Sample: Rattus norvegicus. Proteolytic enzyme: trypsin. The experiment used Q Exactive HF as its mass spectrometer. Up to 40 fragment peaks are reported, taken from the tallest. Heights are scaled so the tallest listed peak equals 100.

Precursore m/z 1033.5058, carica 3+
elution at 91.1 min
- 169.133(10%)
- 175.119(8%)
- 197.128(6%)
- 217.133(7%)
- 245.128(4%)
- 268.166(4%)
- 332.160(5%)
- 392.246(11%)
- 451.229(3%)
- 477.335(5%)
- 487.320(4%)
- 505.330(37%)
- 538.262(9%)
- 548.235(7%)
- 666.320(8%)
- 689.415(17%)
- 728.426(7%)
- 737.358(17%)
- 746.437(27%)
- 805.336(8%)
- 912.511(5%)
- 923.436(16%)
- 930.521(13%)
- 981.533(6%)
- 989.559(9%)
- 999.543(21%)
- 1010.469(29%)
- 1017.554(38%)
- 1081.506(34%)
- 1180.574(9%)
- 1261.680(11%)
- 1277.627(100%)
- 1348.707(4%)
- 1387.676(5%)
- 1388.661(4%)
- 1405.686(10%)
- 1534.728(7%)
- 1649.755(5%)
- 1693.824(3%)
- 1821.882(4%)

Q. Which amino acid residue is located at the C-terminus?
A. Arginine, symbol R.

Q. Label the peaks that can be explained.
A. 175.119 y1+ +R, 451.229 y3+ +FE, 538.262 y4+ +S, 666.320 y5+ +Q, 737.358 y6+ +A, 923.436 y7+ +W, 1010.469 y8+ +S, 1081.506 y9+ +A, 1180.574 y10+ +V, 1277.627 y11+ +P, 1405.686 y12+ +Q, 1534.728 y13+ +E, 1649.755 y14+ +D, 392.246 b1+ +(+304.21)-S, 505.330 b2+ +L, 689.415 b4+ +PS, 746.437 b5+ +G, 930.521 b7+ +PS, 1017.554 b8+ +S, 1261.680 b10+ +PF, 1348.707 b11+ +S, 1693.824 b14+ +TDE, 1821.882 b15+ +Q, 1387.676 y12-H2O+, 1388.661 y12-NH3+, 487.320 b2-H2O+, 728.426 b5-H2O+, 912.511 b7-H2O+, 999.543 b8-H2O+, 477.335 a2+, 989.559 a8+, 169.133 int(PV-CO), 197.128 int(PV), 217.133 int(PF-CO), 245.128 int(PF), 268.166 int(PVA), 332.160 int(SPF), 548.235 int(PFSTD)

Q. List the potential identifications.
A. (+304.21)-SLPSGPSSPFSTDEQPVASWAQSFER, probability 99%